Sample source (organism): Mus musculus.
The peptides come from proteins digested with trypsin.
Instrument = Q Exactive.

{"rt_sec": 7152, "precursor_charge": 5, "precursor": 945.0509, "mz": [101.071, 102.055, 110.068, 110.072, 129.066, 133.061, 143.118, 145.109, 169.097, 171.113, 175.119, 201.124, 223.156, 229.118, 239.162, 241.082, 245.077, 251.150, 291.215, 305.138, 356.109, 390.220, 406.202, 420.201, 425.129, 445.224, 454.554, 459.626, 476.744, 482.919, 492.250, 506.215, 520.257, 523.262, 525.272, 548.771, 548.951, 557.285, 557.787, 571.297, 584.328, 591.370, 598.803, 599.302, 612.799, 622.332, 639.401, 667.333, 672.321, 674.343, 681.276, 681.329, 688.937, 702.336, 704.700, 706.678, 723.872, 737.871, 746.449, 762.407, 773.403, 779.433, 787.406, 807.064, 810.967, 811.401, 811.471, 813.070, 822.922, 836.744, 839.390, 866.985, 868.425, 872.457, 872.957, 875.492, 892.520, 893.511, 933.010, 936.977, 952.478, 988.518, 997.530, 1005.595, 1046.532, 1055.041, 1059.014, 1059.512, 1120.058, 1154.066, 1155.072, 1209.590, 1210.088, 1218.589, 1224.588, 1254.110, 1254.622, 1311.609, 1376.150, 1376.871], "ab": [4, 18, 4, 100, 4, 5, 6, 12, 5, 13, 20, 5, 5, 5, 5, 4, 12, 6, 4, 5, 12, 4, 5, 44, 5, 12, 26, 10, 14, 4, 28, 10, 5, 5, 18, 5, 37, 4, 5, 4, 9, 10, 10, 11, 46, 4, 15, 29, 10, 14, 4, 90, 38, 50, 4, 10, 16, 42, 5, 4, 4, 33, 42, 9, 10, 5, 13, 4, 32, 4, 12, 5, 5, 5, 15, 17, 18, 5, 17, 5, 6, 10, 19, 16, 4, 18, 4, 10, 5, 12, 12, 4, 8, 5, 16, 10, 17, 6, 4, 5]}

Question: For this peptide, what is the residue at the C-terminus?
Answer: The residue is arginine (R).

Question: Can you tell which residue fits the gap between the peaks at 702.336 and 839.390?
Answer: Delta = 137.054; match: histidine (H) (residue mass 137.059).

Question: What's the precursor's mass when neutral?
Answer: M = (m/z − 1.00728) × 5 = 4720.218 Da.

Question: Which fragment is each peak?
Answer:
175.119 y1 +R
591.370 y4 +SGK(itraq4)
779.433 y6 +GM
390.220 y6++
892.520 y7 +L
1005.595 y8 +L
639.401 y9++ +K(itraq4)
1376.871 y10 +V
688.937 y10++
459.626 y10+++
746.449 y11++ +D
810.967 y12++ +E
875.492 y13++ +E
933.010 y14++ +D
997.530 y15++ +E
1055.041 y16++ +D
305.138 b1 +(itraq4)-C(cam)
506.215 b4 +GSG
702.336 b6 +PV
839.390 b7 +H
420.201 b7++
952.478 b8 +I
476.744 b8++
520.257 b9++ +S
548.771 b10++ +G
1224.588 b11 +Q
612.799 b11++
681.329 b12++ +H
454.554 b12+++
737.871 b13++ +L
492.250 b13+++
787.406 b14++ +V
525.272 b14+++
822.922 b15++ +A
548.951 b15+++
872.457 b16++ +V
936.977 b17++ +E
1059.014 b19++ +ED
762.407 y6-NH3
866.985 y13-NH3++
988.518 y15-H2O++
1046.532 y16-NH3++
1154.066 y18-H3PO4++
1218.589 y19-H3PO4++
1254.110 y20-H3PO4++
1376.150 y22-H3PO4++
672.321 b12-H2O++
674.343 a6
811.401 a7
143.118 int. VA-CO
171.113 int. VA
201.124 int. IS
223.156 int. HI-CO
229.118 int. VE
245.077 int. ED
251.150 int. HI
101.071 immonium Q
102.055 immonium E
110.072 immonium H
145.109 intact tag
811.471 y12++ M+1
1254.622 y20-H3PO4++ M+1

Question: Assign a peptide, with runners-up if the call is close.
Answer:
- (itraq4)-C(cam)GSGPVHISGQHLVAVEEDAES(ph)EDEDEEDVK(itraq4)LLGMSGK(itraq4)R: 0.99

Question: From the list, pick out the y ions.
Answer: y1, y4, y6, y7, y8, y9, y10, y11, y12, y13, y14, y15 and y16.

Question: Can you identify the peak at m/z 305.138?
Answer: The identity of the m/z 305.138 peak is b1: the first residue (C), charge 1+.

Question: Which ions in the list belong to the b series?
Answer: b1, b4, b6, b7, b8, b9, b10, b11, b12, b13, b14, b15, b16, b17 and b19.